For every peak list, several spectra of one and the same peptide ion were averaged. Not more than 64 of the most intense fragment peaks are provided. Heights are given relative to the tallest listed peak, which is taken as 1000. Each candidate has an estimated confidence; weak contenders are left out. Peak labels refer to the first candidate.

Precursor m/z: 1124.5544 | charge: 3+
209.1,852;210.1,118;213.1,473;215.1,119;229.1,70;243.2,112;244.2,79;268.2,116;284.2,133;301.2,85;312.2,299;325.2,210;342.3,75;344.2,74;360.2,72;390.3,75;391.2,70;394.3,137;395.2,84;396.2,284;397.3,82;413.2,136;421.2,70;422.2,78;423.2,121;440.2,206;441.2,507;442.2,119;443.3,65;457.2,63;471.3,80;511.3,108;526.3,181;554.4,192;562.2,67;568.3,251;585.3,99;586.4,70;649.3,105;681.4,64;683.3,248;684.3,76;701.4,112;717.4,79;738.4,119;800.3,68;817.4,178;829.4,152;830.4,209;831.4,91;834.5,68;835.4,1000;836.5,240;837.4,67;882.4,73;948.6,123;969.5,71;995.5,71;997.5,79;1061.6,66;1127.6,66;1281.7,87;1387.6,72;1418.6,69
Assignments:
  209.1 b2
  301.2 y3-H2O
  325.2 b6++
  390.3 y4
  421.2 b4
  562.2 y6
  649.3 b6
  681.4 y7
  738.4 y8
  817.4 y9-H2O
  835.4 y9
  836.5 y9 13C
  948.6 y10
  1061.6 y11
  1281.7 y13
  1418.6 y14
Interpretation: AHPDVELYTASIDQGLNEHGYIIPGL[+6.0201]GDAGDK (confidence 90%)
PTMs: a heavy SILAC label on L26
Formula: C142[13C]6H225N39O51
Matched intensity: 35%
Cleavages seen: 12 of 31

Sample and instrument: Sample organism: Escherichia coli. Fragmentation | HCD. Fragments were measured at unit resolution, so match them within 0.5 m/z.